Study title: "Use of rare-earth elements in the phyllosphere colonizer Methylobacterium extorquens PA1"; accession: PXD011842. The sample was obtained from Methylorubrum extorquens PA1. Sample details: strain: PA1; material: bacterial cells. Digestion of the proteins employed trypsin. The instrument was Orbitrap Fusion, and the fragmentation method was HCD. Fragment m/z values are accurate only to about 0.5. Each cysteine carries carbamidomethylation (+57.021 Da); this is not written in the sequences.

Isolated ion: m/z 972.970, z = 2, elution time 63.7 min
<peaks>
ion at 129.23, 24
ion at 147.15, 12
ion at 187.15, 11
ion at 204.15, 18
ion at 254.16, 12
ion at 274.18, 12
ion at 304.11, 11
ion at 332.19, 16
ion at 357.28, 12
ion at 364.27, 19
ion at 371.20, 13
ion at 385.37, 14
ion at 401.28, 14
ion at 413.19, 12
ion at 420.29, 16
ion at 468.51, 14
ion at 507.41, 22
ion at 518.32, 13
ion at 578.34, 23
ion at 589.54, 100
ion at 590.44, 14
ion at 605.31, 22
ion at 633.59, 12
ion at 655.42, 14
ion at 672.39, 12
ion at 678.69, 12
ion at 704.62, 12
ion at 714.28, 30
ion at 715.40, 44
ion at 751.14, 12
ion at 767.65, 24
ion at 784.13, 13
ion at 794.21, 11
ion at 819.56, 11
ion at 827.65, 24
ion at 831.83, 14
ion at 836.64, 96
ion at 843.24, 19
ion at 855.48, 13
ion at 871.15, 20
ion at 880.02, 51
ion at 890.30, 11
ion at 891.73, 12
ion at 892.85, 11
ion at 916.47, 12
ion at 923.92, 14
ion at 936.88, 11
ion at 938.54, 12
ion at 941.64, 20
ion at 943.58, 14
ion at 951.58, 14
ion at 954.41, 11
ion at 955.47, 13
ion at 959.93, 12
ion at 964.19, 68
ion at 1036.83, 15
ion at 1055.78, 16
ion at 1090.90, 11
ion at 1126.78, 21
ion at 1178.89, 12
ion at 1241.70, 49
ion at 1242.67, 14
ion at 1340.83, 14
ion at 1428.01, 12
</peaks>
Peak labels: 129.23 is y1-H2O | 147.15 is y1 | 187.15 is b2 | 204.15 is y2 | 274.18 is b3 | 371.20 is b4 | 420.29 is y4 | 507.41 is y5 | 518.32 is b5 | 578.34 is y6 | 605.31 is b6 | 714.28 is y14++ | 715.40 is y7 | 819.56 is b8 | 836.64 is y16++ | 880.02 is y17++ | 941.64 is y9 | 964.19 is precursor-H2O++ | 1126.78 is y11 | 1241.70 is y12 | 1242.67 is y12 isotope | 1340.83 is y13
Candidates: {"GESPFSVDANLLHASSEGK": 0.99}
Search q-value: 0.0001; Source protein: Argininosuccinate synthase (argG, A0A1S1P3R3); Taxon: Methylorubrum extorquens; Neutral mass: 1943.925 Da; Order taken from the database: G1-E2, A9-N10, S16-E17